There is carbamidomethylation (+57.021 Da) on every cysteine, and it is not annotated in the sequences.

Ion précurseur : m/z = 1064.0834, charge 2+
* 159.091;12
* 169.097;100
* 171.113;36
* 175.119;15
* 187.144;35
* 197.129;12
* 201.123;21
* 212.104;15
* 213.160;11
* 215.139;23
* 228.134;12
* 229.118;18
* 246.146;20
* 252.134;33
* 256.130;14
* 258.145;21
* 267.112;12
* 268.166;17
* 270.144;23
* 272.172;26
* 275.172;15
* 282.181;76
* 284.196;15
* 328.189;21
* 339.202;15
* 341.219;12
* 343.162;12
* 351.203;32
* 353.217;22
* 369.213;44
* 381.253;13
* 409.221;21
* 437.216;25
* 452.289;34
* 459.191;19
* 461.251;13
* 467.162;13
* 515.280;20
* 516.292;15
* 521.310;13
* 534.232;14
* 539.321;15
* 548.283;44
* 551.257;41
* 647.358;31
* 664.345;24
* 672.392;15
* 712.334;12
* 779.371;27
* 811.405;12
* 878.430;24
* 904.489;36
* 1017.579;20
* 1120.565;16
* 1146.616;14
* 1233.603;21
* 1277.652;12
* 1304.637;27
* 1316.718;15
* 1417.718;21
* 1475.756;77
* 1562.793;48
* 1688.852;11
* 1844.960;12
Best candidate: VALPALSPTMELGTVVSWQK, 0.99
PTMs: none
Elemental formula: C97H159N23O28S
Protein match: Dihydrolipoyllysine-residue acetyltransferase component of pyruvate dehydrogenase complex, mitochondrial (dlat-1, Q19749)
Observed mass: 2126.152 Da
Order not fixed by the main ion series: V1-A2, P8-T9, G13-V15, Q19-K20
Ion assignments:
* 159.091;12 [Imm-W]
* 169.097;100 [unassigned]
* 171.113;36 [b_2]
* 175.119;15 [unassigned]
* 187.144;35 [unassigned]
* 197.129;12 [unassigned]
* 201.123;21 [unassigned]
* 212.104;15 [unassigned]
* 213.160;11 [unassigned]
* 215.139;23 [unassigned]
* 228.134;12 [unassigned]
* 229.118;18 [unassigned]
* 246.146;20 [unassigned]
* 252.134;33 [unassigned]
* 256.130;14 [unassigned]
* 258.145;21 [y_2-NH3]
* 267.112;12 [unassigned]
* 268.166;17 [unassigned]
* 270.144;23 [unassigned]
* 272.172;26 [unassigned]
* 275.172;15 [y_2]
* 282.181;76 [ALP internal]
* 284.196;15 [b_3]
* 328.189;21 [unassigned]
* 339.202;15 [unassigned]
* 341.219;12 [unassigned]
* 343.162;12 [unassigned]
* 351.203;32 [unassigned]
* 353.217;22 [ALPA internal]
* 369.213;44 [PALS internal]
* 381.253;13 [b_4]
* 409.221;21 [unassigned]
* 437.216;25 [unassigned]
* 452.289;34 [b_5]
* 459.191;19 [PTME internal]
* 461.251;13 [y_3]
* 467.162;13 [unassigned]
* 515.280;20 [unassigned]
* 516.292;15 [unassigned]
* 521.310;13 [unassigned]
* 534.232;14 [unassigned]
* 539.321;15 [unassigned]
* 548.283;44 [y_4]
* 551.257;41 [unassigned]
* 647.358;31 [y_5]
* 664.345;24 [unassigned]
* 672.392;15 [unassigned]
* 712.334;12 [unassigned]
* 779.371;27 [unassigned]
* 811.405;12 [unassigned]
* 878.430;24 [unassigned]
* 904.489;36 [y_8]
* 1017.579;20 [y_9]
* 1120.565;16 [unassigned]
* 1146.616;14 [y_10]
* 1233.603;21 [unassigned]
* 1277.652;12 [y_11]
* 1304.637;27 [unassigned]
* 1316.718;15 [unassigned]
* 1417.718;21 [unassigned]
* 1475.756;77 [y_13]
* 1562.793;48 [y_14]
* 1688.852;11 [unassigned]
* 1844.960;12 [unassigned]

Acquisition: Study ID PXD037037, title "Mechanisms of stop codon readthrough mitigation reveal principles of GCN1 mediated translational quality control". Organisms in this study: Caenorhabditis elegans and Homo sapiens. Enzyme used for proteolysis: trypsin. Spectra from Q Exactive HF, fragmentation method HCD.